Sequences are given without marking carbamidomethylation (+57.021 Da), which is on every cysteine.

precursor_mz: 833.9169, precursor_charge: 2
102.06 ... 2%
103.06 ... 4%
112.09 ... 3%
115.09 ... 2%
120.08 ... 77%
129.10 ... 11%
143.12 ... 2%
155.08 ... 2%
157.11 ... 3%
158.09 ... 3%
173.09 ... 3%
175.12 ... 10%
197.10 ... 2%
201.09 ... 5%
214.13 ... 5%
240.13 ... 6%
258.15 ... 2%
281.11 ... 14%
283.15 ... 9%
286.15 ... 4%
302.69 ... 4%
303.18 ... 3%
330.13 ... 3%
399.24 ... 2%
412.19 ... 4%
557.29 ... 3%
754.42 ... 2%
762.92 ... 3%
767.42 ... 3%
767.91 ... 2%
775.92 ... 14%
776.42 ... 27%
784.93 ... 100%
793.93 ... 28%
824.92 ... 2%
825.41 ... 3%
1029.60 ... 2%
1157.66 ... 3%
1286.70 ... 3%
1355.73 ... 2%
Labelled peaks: y1 175.12 | y3 303.18 | y10 1029.60 | y11 1157.66 | y12 1286.70 | b2 214.13 | y1-H2O 157.11 | y1-NH3 158.09 | y3-NH3 286.15 | y4-NH3 399.24 | y13-H3PO4 1355.73 | b2-NH3 197.10 | b3-H3PO4 283.15 | b4-H3PO4 412.19 | precursor-H3PO4^2 784.93 | precursor-H2O^2 824.92 | immonium E 102.06 | immonium R-NH3 112.09 | precursor-H2O^2+i 825.41
Top hit: RGS(+79.97)EQGTLQTLLGAR 90%
Molecular formula: C65H116N23O26P; Error: -0.4 ppm; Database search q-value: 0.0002; Organism: Neurospora crassa; Measured neutral mass: 1665.819 Da

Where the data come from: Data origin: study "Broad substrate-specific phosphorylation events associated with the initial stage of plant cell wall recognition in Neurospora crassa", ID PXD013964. Sample: Neurospora crassa. Conditions of this sample: strain: FGSC 2489; genotype: wild type; medium: Vogel's salts, pre-grown on 2% sucrose; treatment: D-glucose; dose: 2 mM; time: 2 minute; extract: IMAC phosphopeptide enrichment. Protease for the digest: trypsin. Recorded on Q Exactive.